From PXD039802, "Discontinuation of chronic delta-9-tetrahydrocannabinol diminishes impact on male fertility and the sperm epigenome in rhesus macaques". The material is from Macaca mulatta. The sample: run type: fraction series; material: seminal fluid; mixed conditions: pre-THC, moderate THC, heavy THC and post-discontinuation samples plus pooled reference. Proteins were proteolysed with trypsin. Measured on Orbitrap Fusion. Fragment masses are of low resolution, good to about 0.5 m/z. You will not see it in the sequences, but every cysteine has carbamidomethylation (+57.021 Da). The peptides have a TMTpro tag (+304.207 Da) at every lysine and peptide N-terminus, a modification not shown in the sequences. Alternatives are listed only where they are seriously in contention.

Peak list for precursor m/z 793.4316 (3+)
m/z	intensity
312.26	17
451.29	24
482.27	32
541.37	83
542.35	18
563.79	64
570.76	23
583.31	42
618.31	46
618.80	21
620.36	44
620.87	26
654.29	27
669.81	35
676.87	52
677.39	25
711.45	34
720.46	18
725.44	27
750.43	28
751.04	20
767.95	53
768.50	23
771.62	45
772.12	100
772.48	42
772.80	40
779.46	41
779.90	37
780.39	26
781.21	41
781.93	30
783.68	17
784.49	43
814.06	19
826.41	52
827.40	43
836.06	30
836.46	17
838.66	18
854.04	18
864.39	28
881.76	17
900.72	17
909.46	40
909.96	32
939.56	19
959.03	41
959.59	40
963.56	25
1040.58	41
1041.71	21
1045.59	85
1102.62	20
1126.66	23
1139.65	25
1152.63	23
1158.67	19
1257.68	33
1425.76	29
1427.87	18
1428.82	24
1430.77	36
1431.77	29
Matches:
- DGSSGGVVYLVTITAAGVDHR	0.99
Modified residues: only the fixed ones
Chemical formula: C97[13C]7H169N27[15N]2O34
Theoretical neutral mass: 2377.2562 Da
Mass error: +7.0 ppm
Matched intensity: 29%
Cleavages seen: 12 of 20
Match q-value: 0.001
Neutral mass: 2377.273 Da
Order not fixed by the main ion series: D1-G5, G6-V8, G17-D19
Peaks accounted for:
312.26	17	y2
451.29	24	?
482.27	32	?
541.37	83	?
542.35	18	?
563.79	64	?
570.76	23	y11^2 or y17-H2O^3
583.31	42	y5
618.31	46	?
618.80	21	?
620.36	44	b10^2
620.87	26	?
654.29	27	y6
669.81	35	b11^2
676.87	52	?
677.39	25	?
711.45	34	b12-H2O^2
720.46	18	b12^2
725.44	27	y7
750.43	28	?
751.04	20	?
767.95	53	b13-H2O^2
768.50	23	?
771.62	45	?
772.12	100	?
772.48	42	?
772.80	40	?
779.46	41	?
779.90	37	?
780.39	26	?
781.21	41	?
781.93	30	?
783.68	17	?
784.49	43	?
814.06	19	?
826.41	52	y8
827.40	43	?
836.06	30	y16^2
836.46	17	?
838.66	18	?
854.04	18	b15-H2O^2
864.39	28	b7 or y17^2
881.76	17	?
900.72	17	?
909.46	40	?
909.96	32	?
939.56	19	y9
959.03	41	?
959.59	40	?
963.56	25	b8
1040.58	41	y10
1041.71	21	y10 M+1
1045.59	85	?
1102.62	20	b20^2
1126.66	23	b9
1139.65	25	y11
1152.63	23	?
1158.67	19	?
1257.68	33	?
1425.76	29	?
1427.87	18	?
1428.82	24	?
1430.77	36	?
1431.77	29	?